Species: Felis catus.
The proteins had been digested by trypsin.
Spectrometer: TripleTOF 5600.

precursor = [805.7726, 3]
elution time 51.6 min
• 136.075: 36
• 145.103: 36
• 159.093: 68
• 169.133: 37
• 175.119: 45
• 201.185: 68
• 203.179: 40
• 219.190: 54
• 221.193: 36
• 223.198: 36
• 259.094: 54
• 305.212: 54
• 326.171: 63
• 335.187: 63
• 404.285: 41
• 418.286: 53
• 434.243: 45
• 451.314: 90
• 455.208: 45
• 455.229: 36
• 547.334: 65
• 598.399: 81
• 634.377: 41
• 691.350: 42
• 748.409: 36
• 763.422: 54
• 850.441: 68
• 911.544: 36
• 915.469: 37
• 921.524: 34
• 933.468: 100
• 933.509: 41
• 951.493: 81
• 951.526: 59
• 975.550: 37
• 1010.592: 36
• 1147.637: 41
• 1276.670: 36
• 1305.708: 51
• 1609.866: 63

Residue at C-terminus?
K (lysine).

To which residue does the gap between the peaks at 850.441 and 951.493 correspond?
Measured gap 101.052 versus residue mass 101.048: a match to threonine (T).

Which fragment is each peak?
451.314: y1, 911.544: y5, 547.334: b2, 634.377: b3, 763.422: b4, 850.441: b5, 951.493: b6, 1147.637: b8, 1276.670: b9, 933.468: b6-18, 326.171: internal PVE, 305.212: whole tag

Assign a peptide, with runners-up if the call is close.
[iTRAQ8plex]-EISESTPVEEVEALFK[iTRAQ8plex]
Estimated confidence: confident

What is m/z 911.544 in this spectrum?
The peak at m/z 911.544 is the ion y5, which here means the last 5 residues (EALFK), charge 1+.